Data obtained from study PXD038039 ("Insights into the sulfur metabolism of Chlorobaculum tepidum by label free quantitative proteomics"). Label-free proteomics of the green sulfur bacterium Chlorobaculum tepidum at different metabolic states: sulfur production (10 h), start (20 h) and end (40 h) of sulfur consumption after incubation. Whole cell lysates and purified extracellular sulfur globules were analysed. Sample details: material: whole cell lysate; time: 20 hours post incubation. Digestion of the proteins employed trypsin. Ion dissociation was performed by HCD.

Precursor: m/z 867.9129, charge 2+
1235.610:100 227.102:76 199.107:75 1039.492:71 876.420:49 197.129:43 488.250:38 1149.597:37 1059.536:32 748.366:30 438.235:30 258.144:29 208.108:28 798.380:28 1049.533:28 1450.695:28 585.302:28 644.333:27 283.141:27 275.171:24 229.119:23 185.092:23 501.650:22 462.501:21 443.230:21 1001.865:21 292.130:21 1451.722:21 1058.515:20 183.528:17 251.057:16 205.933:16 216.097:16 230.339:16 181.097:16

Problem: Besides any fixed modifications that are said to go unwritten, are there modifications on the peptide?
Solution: Modifications to report: none.

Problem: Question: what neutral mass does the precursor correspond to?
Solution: The expression (m/z − 1.00728) × 2 evaluates to 1733.811 Da.

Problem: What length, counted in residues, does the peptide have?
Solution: Peptide length = 13 residues.

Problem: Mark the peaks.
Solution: 1235.61: y9, 1039.49: y7, 876.42: y6, 488.25: int. PVYQ, 748.37: y5, 438.24: y3, 258.14: y2-NH3, 798.38: int. PVYQYF, 585.30: y4, 275.17: y2

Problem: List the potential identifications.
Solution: WSPEPVYQYFYQK
Est. probability: 0.99
Other possibilities: none